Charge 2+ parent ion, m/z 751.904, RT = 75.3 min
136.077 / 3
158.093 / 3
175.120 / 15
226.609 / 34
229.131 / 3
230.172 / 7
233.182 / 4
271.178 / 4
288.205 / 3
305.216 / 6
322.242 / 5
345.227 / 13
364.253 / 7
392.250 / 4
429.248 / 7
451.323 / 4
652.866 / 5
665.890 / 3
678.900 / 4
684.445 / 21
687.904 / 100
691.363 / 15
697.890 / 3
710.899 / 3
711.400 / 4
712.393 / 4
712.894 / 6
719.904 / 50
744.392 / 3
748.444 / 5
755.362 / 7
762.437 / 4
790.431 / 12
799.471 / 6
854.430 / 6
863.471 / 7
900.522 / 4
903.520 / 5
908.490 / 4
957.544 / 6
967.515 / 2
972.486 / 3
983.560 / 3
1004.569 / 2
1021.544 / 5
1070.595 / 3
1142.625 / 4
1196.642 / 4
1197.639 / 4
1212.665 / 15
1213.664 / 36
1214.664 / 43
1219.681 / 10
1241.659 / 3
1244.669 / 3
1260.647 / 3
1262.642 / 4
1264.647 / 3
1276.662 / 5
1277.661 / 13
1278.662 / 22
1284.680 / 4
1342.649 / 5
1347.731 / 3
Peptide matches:
#1 [TMTpro]-SM[Oxidation]TDVLTM[Oxidation]LR [90%]
Modifications: a TMTpro tag on the N-terminus, oxidation on M2 and oxidation on M8
Elemental formula: C56[13C]7H112N14[15N]2O21S2
Theoretical neutral mass: 1501.7805 Da
Backbone bonds with an ion: 7 of 9
Observed mass: 1501.793 Da
Residues the ladder does not order: M2-T3, T7-M8
Assignments: {"y1-NH3": 158.09, "y1": 175.12, "y2-NH3": 271.18, "y2": 288.21, "cleaved tag": 305.22, "a1": 364.25, "b1": 392.25, "y6-CH4SO": 684.45, "b4-CH4SO": 691.36, "prec-CH4SO++": 719.90, "y6": 748.44, "b4": 755.36, "b5-CH4SO": 790.43, "y7-CH4SO": 799.47, "b5": 854.43, "y7": 863.47, "y8-CH4SO": 900.52, "b6-CH4SO": 903.52, "b6": 967.52, "b7-CH4SO": 1004.57}

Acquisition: The sample was prepared from Mus musculus. Sample details: run type: fraction series; material: neocortex; fraction: basic pH fraction 64. Proteolysis: trypsin. The peptide ions were fragmented by HCD; the mass spectrometer was Orbitrap Exploris 480.